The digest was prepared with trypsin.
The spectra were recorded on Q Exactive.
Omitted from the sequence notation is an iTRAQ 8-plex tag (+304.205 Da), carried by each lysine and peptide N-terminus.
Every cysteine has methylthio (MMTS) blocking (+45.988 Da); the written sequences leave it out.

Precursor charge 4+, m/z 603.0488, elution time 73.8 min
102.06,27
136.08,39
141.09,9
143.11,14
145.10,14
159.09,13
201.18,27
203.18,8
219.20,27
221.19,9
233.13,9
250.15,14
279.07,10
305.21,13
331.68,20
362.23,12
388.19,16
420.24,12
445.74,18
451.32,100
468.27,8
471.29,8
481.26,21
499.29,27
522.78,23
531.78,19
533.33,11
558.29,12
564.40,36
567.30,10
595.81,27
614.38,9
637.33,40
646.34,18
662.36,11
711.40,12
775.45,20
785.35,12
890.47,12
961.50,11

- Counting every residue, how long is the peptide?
  Number of residues: 16.

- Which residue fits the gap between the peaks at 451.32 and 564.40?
  The observed gap, 113.08, agrees with the residue mass of leucine or isoleucine (L/I), 113.08.

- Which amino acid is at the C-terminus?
  K, lysine.

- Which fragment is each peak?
  y1 +K = 451.32; y2 +I = 564.40; b2 +GH = 499.29; b2^2 = 250.15; b3 +Y = 662.36; b3^2 = 331.68; b4 +L = 775.45; b5 +N[Deamidated] = 890.47; b5^2 = 445.74; b6 +A = 961.50; b6^2 = 481.26; b7^2 +T = 531.78; b8^2 +A = 567.30; b9^2 +G = 595.81; b10^2 +T = 646.34; b12^2 +CE = 785.35; b7-H2O^2 = 522.78; b8-H2O^2 = 558.29; b10-H2O^2 = 637.33; whole tag = 305.21

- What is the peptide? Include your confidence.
  GHYLN[Deamidated]ATAGTCEEM[Oxidation]IK (firm, 98%)

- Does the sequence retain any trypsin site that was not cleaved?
  The peptide contains none.